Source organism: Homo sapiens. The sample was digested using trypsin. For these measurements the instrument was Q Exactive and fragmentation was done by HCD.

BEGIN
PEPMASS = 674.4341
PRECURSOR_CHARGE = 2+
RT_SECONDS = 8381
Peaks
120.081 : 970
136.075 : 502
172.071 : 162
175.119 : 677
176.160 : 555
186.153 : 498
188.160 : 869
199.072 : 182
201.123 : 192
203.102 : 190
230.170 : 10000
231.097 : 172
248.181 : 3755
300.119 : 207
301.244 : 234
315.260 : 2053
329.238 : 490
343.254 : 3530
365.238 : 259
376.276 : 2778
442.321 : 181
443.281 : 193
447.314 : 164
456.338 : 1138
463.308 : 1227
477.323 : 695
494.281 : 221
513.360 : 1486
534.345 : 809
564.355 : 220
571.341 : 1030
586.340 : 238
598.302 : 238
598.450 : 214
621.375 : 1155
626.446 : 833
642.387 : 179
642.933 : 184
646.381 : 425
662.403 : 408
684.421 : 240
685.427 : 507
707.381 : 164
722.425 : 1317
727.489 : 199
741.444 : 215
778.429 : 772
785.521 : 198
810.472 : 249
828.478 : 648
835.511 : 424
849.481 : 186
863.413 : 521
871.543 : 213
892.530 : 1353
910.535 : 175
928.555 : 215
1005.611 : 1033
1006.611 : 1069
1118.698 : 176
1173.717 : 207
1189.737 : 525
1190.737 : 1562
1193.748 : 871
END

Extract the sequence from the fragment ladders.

The precursor has m/z 674.4341 and charge 2+, which gives a neutral mass of 1346.854 Da.

y ions: C-terminus first, starting mass water plus a proton (19.018):
y1 376.276: +357.258 = K(+229.16)
y2 477.323: +101.047 = T
y3 564.355: +87.032 = S
y4 621.375: +57.020 = G
y5 722.425: +101.050 = T
y6 835.511: +113.086 = L/I
y7 892.530: +57.019 = G
y8 1005.611: +113.081 = L/I
How far from the last y ion to MH+? 342.25 = L/I with the terminal +229.16

From a start of one proton (1.007), the b ions read from the N-terminal end:
b1 343.254: +342.247 = L/I with the terminal +229.16
b2 456.338: +113.084 = L/I
b3 513.360: +57.022 = G
b4 626.446: +113.086 = L/I
b5 727.489: +101.043 = T
b7 871.543: +144.054 = a gap, perhaps G + S
From the last b ion to the whole peptide (MH+ - H2O): 458.31 = a gap, perhaps K(+229.16) + T

For the matched peptide, (tmt)-LLGLTGSTK(tmt), the calculated mass is 1346.854 Da. Caveat: nothing in these steps tells L from I.

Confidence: 99%
Annotated peaks:
y1	376.28
y2	477.32
y3	564.36
y4	621.38
y5	722.43
y6	835.51
y7	892.53
y8	1005.61
b1	343.25
b2	456.34
b3	513.36
b4	626.45
b5	727.49
b7	871.54
a1	315.26
a4	598.45
whole tag	230.17
y8 isotope	1006.61